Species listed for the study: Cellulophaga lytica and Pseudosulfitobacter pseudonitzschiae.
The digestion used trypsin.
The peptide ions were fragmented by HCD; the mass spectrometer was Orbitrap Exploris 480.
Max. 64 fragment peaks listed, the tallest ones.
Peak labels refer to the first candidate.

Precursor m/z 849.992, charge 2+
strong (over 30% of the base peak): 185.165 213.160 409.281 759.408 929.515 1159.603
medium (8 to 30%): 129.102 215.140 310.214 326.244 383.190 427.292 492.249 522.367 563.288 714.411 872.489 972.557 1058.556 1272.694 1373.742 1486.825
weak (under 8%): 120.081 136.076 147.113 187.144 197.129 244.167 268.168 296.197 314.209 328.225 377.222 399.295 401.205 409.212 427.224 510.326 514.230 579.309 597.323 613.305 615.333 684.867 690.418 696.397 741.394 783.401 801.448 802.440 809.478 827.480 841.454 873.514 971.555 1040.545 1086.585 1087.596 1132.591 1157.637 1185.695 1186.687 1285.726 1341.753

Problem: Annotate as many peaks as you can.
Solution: 129.102 = y1-18, 147.113 = y1, 185.165 = a2, 187.144 = IT-28 internal, 197.129 = PV internal, 213.160 = b2, 215.140 = IT internal, 268.168 = GIP internal, 310.214 = IPV internal, 326.244 = b3, 328.225 = IIT internal, 377.222 = y3, 383.190 = PVAD internal, 399.295 = a4, 401.205 = ITEG internal, 409.281 = b4-18, 427.292 = b4, 492.249 = y4, 514.230 = PVADM internal, 522.367 = b5-18, 563.288 = y5, 613.305 = PVADMV internal, 741.394 = y7-18, 759.408 = y7, 809.478 = b8-18, 872.489 = y8, 929.515 = y9, 1040.545 = y10-18, 1058.556 = y10, 1159.603 = y11, 1272.694 = y12, 1373.742 = y13, 1486.825 = y14

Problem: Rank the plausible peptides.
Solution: VIITITEGIPVADMVK [99%]

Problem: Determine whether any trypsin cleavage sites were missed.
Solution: Missed sites: 0.

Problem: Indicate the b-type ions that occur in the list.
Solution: b2, b3 and b4.

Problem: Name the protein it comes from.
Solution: Succinate--CoA ligase [ADP-forming] subunit alpha (sucD, F0RCP9, Cellulophaga lytica), residues 92 to 107.

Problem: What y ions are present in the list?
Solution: y1, y3, y4, y5, y7, y8, y9, y10, y11, y12, y13 and y14.